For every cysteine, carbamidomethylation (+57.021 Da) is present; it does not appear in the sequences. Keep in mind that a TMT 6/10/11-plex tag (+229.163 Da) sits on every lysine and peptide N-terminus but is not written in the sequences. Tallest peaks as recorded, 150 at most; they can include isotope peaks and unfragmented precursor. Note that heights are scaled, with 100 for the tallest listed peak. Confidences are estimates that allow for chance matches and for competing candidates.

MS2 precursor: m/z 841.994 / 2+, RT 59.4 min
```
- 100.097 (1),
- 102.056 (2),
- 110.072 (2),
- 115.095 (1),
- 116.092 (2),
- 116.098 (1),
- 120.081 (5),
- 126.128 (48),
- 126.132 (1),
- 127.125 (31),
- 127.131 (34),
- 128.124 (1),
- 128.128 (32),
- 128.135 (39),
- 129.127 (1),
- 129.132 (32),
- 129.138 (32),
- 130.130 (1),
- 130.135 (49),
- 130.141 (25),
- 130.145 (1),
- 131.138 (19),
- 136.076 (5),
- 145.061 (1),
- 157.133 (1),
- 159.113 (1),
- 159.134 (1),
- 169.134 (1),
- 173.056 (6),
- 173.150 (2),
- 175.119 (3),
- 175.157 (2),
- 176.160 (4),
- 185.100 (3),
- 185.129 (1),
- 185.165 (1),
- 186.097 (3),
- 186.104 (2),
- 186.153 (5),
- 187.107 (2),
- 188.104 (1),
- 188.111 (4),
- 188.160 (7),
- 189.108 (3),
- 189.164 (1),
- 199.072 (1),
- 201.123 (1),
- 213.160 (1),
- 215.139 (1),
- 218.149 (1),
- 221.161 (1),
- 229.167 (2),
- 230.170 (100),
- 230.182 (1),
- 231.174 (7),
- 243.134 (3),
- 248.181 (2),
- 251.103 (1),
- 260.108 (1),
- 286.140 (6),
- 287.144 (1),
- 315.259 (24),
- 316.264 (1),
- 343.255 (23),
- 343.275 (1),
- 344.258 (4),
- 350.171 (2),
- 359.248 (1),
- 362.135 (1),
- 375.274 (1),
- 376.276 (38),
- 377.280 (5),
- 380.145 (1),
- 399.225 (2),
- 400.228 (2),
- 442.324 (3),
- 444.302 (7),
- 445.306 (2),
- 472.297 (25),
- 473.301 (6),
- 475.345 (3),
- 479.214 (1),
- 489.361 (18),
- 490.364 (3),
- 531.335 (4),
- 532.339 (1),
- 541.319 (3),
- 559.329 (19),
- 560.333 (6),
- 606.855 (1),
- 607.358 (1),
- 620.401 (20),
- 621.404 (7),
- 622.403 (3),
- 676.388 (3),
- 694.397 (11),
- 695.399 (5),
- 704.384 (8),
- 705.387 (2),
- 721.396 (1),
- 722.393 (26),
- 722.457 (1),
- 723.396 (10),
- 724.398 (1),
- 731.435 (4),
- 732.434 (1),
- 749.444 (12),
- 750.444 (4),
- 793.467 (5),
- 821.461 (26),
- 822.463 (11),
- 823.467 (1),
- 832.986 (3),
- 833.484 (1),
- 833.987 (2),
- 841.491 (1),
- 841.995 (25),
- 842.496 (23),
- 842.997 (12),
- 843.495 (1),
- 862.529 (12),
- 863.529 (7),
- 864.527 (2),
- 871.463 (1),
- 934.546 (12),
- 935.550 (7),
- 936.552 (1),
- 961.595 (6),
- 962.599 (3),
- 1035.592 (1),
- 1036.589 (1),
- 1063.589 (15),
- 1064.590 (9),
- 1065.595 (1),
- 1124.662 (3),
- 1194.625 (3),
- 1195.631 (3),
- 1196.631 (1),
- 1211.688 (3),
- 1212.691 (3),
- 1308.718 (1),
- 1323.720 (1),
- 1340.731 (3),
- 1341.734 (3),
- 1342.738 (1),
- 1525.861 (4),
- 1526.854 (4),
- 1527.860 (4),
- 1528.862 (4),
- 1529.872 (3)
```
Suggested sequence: IESYVIEMLK
Posterior probability: 99%
Not ruled out: none found
Formula: C72[13C]8H133N13[15N]2O21S
Monoisotopic mass: 1681.9730 Da
Share of listed intensity explained: 89%
Bonds covered: 9 of 9
Protein: Titin (Ttn, A2ASS6)
Organism: Mus musculus
Measured neutral mass: 1681.973 Da
Residues whose order the peaks leave open: none
Interpreted peaks:
102.056,immonium E
126.128,reporter ion
126.132,reporter ion
127.125,reporter ion
127.131,reporter ion
128.124,reporter ion
128.128,reporter ion
128.135,reporter ion
129.127,reporter ion
129.132,reporter ion
129.138,reporter ion
130.130,reporter ion
130.135,reporter ion
130.141,reporter ion
130.145,reporter ion
131.138,reporter ion
136.076,immonium Y
185.165,internal VI-CO
213.160,internal VI
215.139,internal IE-CO
230.170,cleaved tag
231.174,cleaved tag iso1
243.134,internal IE
251.103,internal SY
315.259,a1
316.264,a1 iso1
343.255,b1
344.258,b1 iso1
350.171,internal SYV
359.248,y1-NH3
362.135,internal ESY-H2O
376.276,y1
377.280,y1 iso1
380.145,internal ESY
444.302,a2
445.306,a2 iso1
472.297,b2
473.301,b2 iso1
479.214,internal ESYV
489.361,y2
490.364,y2 iso1
531.335,a3
532.339,a3 iso1
541.319,b3-H2O
559.329,b3
560.333,b3 iso1
620.401,y3
621.404,y3 iso1
622.403,y3 iso2
694.397,a4
695.399,a4 iso1
704.384,b4-H2O
705.387,b4-H2O iso1
722.393,b4
723.396,b4 iso1
724.398,b4 iso2
731.435,y4-H2O
732.434,y4-H2O iso1
749.444,y4
750.444,y4 iso1
793.467,a5
821.461,b5
822.463,b5 iso1
823.467,b5 iso2
832.986,precursor-H2O(2+)
833.484,precursor-H2O(2+) iso1
833.987,precursor-H2O(2+) iso2
841.995,precursor(2+)
842.496,precursor(2+) iso1
842.997,precursor(2+) iso2
843.495,precursor(2+) iso3
862.529,y5
863.529,y5 iso1
864.527,y5 iso2
934.546,b6
935.550,b6 iso1
936.552,b6 iso2
961.595,y6
962.599,y6 iso1
1035.592,a7
1036.589,a7 iso1
1063.589,b7
1064.590,b7 iso1
1065.595,b7 iso2
1124.662,y7
1194.625,b8
1195.631,b8 iso1
1196.631,b8 iso2
1211.688,y8
1212.691,y8 iso1
1323.720,y9-NH3
1340.731,y9
1341.734,y9 iso1
1342.738,y9 iso2

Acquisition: This one is from Mus musculus. Recorded for this sample: strain: C57BL/6 background; material: tibialis anterior muscle; health: mixed: healthy and Duchenne muscular dystrophy models; time: 80 weeks of age; multiplexed genotypes: wild type, mdx, mdx52 (3 mice each); fraction: IEF fraction 48. Digest: trypsin. Spectra were acquired by HCD fragmentation; the instrument was Q Exactive.